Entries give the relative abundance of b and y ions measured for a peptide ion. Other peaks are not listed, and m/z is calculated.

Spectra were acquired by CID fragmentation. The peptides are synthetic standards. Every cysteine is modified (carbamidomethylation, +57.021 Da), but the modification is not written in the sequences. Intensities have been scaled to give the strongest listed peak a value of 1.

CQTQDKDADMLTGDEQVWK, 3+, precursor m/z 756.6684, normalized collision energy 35
289.096 0.020 [b2]
333.192 0.200 [y2]
345.184 0.010 [y5(2+)]
381.166 0.020 [b6(2+)]
390.144 0.020 [b3]
431.209 0.030 [y7(2+)]
432.261 0.090 [y3]
438.679 0.030 [b7(2+)]
474.198 0.040 [b8(2+)]
481.733 0.140 [y8(2+)]
518.203 0.080 [b4]
531.711 0.170 [b9(2+)]
538.275 0.110 [y9(2+)]
560.319 0.090 [y4]
597.232 0.350 [b10(2+)]
603.795 0.100 [y10(2+)]
633.230 0.130 [b5]
653.774 0.670 [b11(2+)]
661.308 0.050 [y11(2+)]
689.362 0.130 [y5]
696.827 0.110 [y12(2+)]
704.298 0.590 [b12(2+)]
732.808 0.170 [b13(2+)]
761.325 0.040 [b6]
790.322 0.100 [b14(2+)]
804.389 0.210 [y6]
818.388 0.030 [y14(2+)]
854.843 0.100 [b15(2+)]
861.410 1.000 [y7]
876.352 0.020 [b7]
918.872 0.110 [b16(2+)]
939.931 0.030 [y16(2+)]
947.389 0.070 [b8]
962.458 0.960 [y8]
968.407 0.550 [b17(2+)]
990.454 0.110 [y17(2+)]
1054.484 0.010 [y18(2+)]
1061.446 0.490 [b18(2+)]
1062.416 0.140 [b9]
1075.542 0.220 [y9]
1193.456 0.110 [b10]
1206.582 0.050 [y10]
1306.540 0.110 [b11]
1321.609 0.020 [y11]

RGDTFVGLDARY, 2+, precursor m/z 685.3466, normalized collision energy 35
329.157 0.090 [b3]
409.219 0.670 [y3]
577.273 0.020 [b5]
594.810 0.070 [b11(2+)]
676.341 0.110 [b6]
694.352 0.010 [y6]
733.363 0.020 [b7]
846.447 0.030 [b8]
940.489 0.010 [y8]
961.474 1.000 [b9]
1032.511 0.020 [b10]
1041.536 0.130 [y9]
1213.585 0.020 [y11]

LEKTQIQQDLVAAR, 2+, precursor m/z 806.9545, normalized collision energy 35
246.156 0.041 [y2]
317.193 0.143 [y3]
371.229 0.112 [b3]
386.719 0.010 [y7(2+)]
416.262 0.143 [y4]
421.243 0.010 [b7(2+)]
450.749 0.010 [y8(2+)]
472.277 0.122 [b4]
507.291 0.031 [y9(2+)]
529.346 0.786 [y5]
571.320 0.020 [y10(2+)]
599.327 0.071 [b10(2+)]
600.335 0.153 [b5]
621.844 0.051 [y11(2+)]
644.373 0.143 [y6]
648.862 0.061 [b11(2+)]
684.380 0.031 [b12(2+)]
685.891 1.000 [y12(2+)]
713.419 0.265 [b6]
719.899 0.041 [b13(2+)]
750.412 0.204 [y13(2+)]
772.431 0.377 [y7]
841.478 0.061 [b7]
900.490 0.673 [y8]
969.536 0.031 [b8]
1013.574 0.459 [y9]
1084.563 0.224 [b9]
1141.632 0.418 [y10]
1197.647 0.122 [b10]
1242.680 0.643 [y11]
1296.716 0.214 [b11]
1367.753 0.071 [b12]
1370.775 0.020 [y12]
1438.790 0.082 [b13]

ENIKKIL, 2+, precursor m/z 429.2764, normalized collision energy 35
132.102 0.204 [y1]
243.140 0.041 [b4(2+)]
244.093 0.306 [b2]
245.186 0.428 [y2]
307.734 0.184 [y5(2+)]
357.177 0.204 [b3]
363.729 1.000 [b6(2+)]
364.755 1.000 [y6(2+)]
373.281 0.633 [y3]
485.272 0.061 [b4]
501.376 0.592 [y4]
613.367 0.428 [b5]
614.460 0.612 [y5]
726.451 0.653 [b6]
728.503 0.041 [y6]

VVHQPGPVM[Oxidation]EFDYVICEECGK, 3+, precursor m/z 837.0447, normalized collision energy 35
311.629 0.022 [y5(2+)]
336.203 0.033 [b3]
358.198 0.022 [b7(2+)]
364.165 0.098 [y3]
391.644 0.033 [y6(2+)]
448.186 0.098 [y7(2+)]
464.262 0.054 [b4]
481.250 0.033 [b9(2+)]
493.208 0.076 [y4]
497.720 0.054 [y8(2+)]
545.771 0.054 [b10(2+)]
561.314 0.043 [b5]
579.252 0.043 [y9(2+)]
618.336 0.054 [b6]
619.305 0.152 [b11(2+)]
622.250 0.217 [y5]
636.765 0.087 [y10(2+)]
676.819 0.228 [b12(2+)]
710.300 0.087 [y11(2+)]
715.389 0.120 [b7]
758.350 0.663 [b13(2+)]
774.821 0.141 [y12(2+)]
782.281 0.707 [y6]
807.885 1.000 [b14(2+)]
814.457 0.413 [b8]
848.339 0.054 [y13(2+)]
864.427 0.500 [b15(2+)]
895.365 0.859 [y7]
897.873 0.054 [y14(2+)]
944.442 0.207 [b16(2+)]
946.399 0.130 [y15(2+)]
961.492 0.065 [b9]
974.910 0.054 [y16(2+)]
994.433 0.337 [y8]
1008.963 0.207 [b17(2+)]
1023.436 0.217 [y17(2+)]
1073.485 0.348 [b18(2+)]
1087.466 0.087 [y18(2+)]
1090.535 0.130 [b10]
1153.500 0.196 [b19(2+)]
1155.995 0.163 [y19(2+)]
1157.497 0.196 [y9]
1182.011 0.054 [b20(2+)]
1205.529 0.011 [y20(2+)]
1237.603 0.054 [b11]
1272.524 0.120 [y10]
1352.630 0.033 [b12]
1419.592 0.022 [y11]
1515.694 0.022 [b13]
1548.635 0.022 [y12]
1614.762 0.033 [b14]
1727.846 0.022 [b15]

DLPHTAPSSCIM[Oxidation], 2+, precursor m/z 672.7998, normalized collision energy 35
229.118 0.010 [b2]
279.137 0.130 [y2]
439.168 0.110 [y3]
453.719 0.010 [b9(2+)]
463.230 0.030 [b4]
526.200 0.110 [y4]
533.735 0.070 [b10(2+)]
558.744 0.640 [y10(2+)]
564.278 0.050 [b5]
590.277 0.140 [b11(2+)]
613.232 0.050 [y5]
615.286 0.080 [y11(2+)]
635.315 0.690 [b6]
710.285 1.000 [y6]
732.367 0.050 [b7]
781.322 0.060 [y7]
819.400 0.120 [b8]
882.370 0.050 [y8]
906.432 0.120 [b9]
1066.462 0.270 [b10]
1116.481 0.080 [y10]
1179.546 0.630 [b11]

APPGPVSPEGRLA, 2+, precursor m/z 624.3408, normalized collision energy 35
266.150 0.020 [b3]
323.171 0.050 [b4]
359.240 0.010 [y3]
416.262 0.050 [y4]
420.224 0.010 [b5]
463.259 0.060 [y9(2+)]
491.769 0.030 [y10(2+)]
519.293 0.090 [b6]
523.275 0.050 [b11(2+)]
540.296 0.930 [y11(2+)]
545.304 0.070 [y5]
579.817 0.260 [b12(2+)]
588.822 1.000 [y12(2+)]
606.325 0.380 [b7]
642.357 0.140 [y6]
703.377 0.030 [b8]
729.389 0.150 [y7]
828.457 0.040 [y8]
832.420 0.040 [b9]
889.441 0.010 [b10]
925.510 0.130 [y9]
982.532 0.090 [y10]
1079.584 0.600 [y11]

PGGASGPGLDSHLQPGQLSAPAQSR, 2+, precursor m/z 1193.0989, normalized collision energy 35
390.210 0.010 [y3]
558.299 0.120 [y5]
629.337 0.040 [y6]
676.868 0.020 [y13(2+)]
716.369 0.090 [y7]
809.379 0.200 [b10]
829.453 0.070 [y8]
957.511 0.020 [y9]
980.006 0.100 [y19(2+)]
1008.516 0.090 [y20(2+)]
1014.533 0.040 [y10]
1033.470 0.110 [b12]
1052.032 0.040 [y21(2+)]
1087.551 0.040 [y22(2+)]
1106.043 0.020 [b24(2+)]
1111.585 1.000 [y11]
1116.062 0.090 [y23(2+)]
1144.573 0.030 [y24(2+)]
1146.554 0.220 [b13]
1239.644 0.200 [y12]
1274.612 0.630 [b14]
1352.728 0.140 [y13]
1371.665 0.010 [b15]
1428.687 0.020 [b16]
1489.787 0.060 [y14]
1556.745 0.050 [b17]
1576.819 0.390 [y15]
1669.829 0.070 [b18]
1691.846 0.050 [y16]
1756.861 0.020 [b19]
1804.930 0.010 [y17]
1827.898 0.110 [b20]
1959.004 0.020 [y19]

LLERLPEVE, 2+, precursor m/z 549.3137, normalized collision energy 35
227.175 0.130 [b2]
247.129 0.160 [y2]
356.218 0.020 [b3]
361.732 0.010 [b6(2+)]
376.171 0.010 [y3]
426.253 0.080 [b7(2+)]
436.230 0.020 [y7(2+)]
473.224 0.490 [y4]
475.787 1.000 [b8(2+)]
492.772 0.040 [y8(2+)]
512.319 0.120 [b4]
586.308 0.080 [y5]
625.403 0.690 [b5]
722.456 0.040 [b6]
742.409 0.100 [y6]
851.499 0.480 [b7]
871.452 0.510 [y7]
950.567 0.590 [b8]
984.536 0.030 [y8]

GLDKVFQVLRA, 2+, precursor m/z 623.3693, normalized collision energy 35
246.156 0.050 [y2]
286.140 0.020 [b3]
359.240 0.070 [y3]
414.235 0.060 [b4]
458.309 0.100 [y4]
480.803 0.220 [y8(2+)]
500.795 0.020 [b9(2+)]
513.303 0.330 [b5]
538.317 0.140 [y9(2+)]
578.846 0.380 [b10(2+)]
586.367 0.200 [y5]
594.859 0.070 [y10(2+)]
660.372 0.060 [b6]
733.436 1.000 [y6]
788.430 0.030 [b7]
832.504 0.530 [y7]
887.499 0.050 [b8]
960.599 0.030 [y8]
1000.583 0.060 [b9]
1075.626 0.040 [y9]

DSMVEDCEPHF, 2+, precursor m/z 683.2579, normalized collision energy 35
203.066 0.010 [b2]
303.145 0.040 [y2]
334.107 0.180 [b3]
345.139 0.010 [y5(2+)]
400.198 0.180 [y3]
402.653 0.010 [y6(2+)]
433.175 0.240 [b4]
467.174 0.020 [y7(2+)]
516.708 0.080 [y8(2+)]
529.241 0.150 [y4]
562.218 0.140 [b5]
582.228 0.310 [y9(2+)]
600.718 0.200 [b10(2+)]
625.744 0.210 [y10(2+)]
689.271 0.090 [y5]
804.298 0.450 [y6]
837.275 0.150 [b7]
933.341 1.000 [y7]
966.318 0.170 [b8]
1032.409 0.310 [y8]
1163.450 0.020 [y9]
1200.430 0.020 [b10]

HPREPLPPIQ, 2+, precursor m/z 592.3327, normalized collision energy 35
235.119 0.174 [b2]
357.213 0.087 [y3]
414.230 0.130 [b7(2+)]
454.266 1.000 [y4]
462.756 0.261 [b8(2+)]
475.277 0.043 [y8(2+)]
519.298 0.739 [b9(2+)]
520.263 0.261 [b4]
523.803 0.609 [y9(2+)]
567.350 0.043 [y5]
664.403 0.043 [y6]
730.399 0.826 [b6]
793.445 0.087 [y7]
827.452 0.087 [b7]
949.547 0.217 [y8]
1037.589 0.348 [b9]
1046.599 0.261 [y9]

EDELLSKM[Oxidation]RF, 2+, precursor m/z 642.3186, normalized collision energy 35
245.077 0.059 [b2]
322.187 0.088 [y2]
374.119 0.206 [b3]
399.221 0.088 [y6(2+)]
455.763 0.265 [y7(2+)]
469.223 0.500 [y3]
487.203 0.118 [b4]
520.284 1.000 [y8(2+)]
559.779 0.441 [b9(2+)]
577.797 0.265 [y9(2+)]
597.318 0.235 [y4]
600.288 0.118 [b5]
684.350 0.971 [y5]
797.434 0.559 [y6]
910.518 0.118 [y7]

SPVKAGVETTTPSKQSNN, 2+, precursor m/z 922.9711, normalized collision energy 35
284.160 0.060 [b3]
334.136 0.010 [y3]
412.255 0.100 [b4]
462.194 0.050 [y4]
483.293 0.150 [b5]
485.764 0.010 [b10(2+)]
540.314 0.050 [b6]
584.814 0.020 [b12(2+)]
590.289 0.080 [y5]
639.382 0.250 [b7]
677.321 0.050 [y6]
681.828 0.020 [y13(2+)]
692.378 0.030 [b14(2+)]
756.407 0.320 [b15(2+)]
768.425 0.290 [b8]
774.374 1.000 [y7]
781.394 0.570 [y15(2+)]
799.923 0.210 [b16(2+)]
830.929 0.240 [y16(2+)]
856.944 0.890 [b17(2+)]
869.473 0.210 [b9]
875.422 0.350 [y8]
879.455 0.080 [y17(2+)]
970.520 0.270 [b10]
976.469 0.140 [y9]
1071.568 0.860 [b11]
1077.517 0.310 [y10]
1168.621 0.030 [b12]
1206.560 0.260 [y11]
1255.653 0.060 [b13]
1305.628 0.070 [y12]
1362.650 0.290 [y13]
1383.748 0.200 [b14]
1433.687 0.310 [y14]
1511.806 0.030 [b15]
1561.782 0.060 [y15]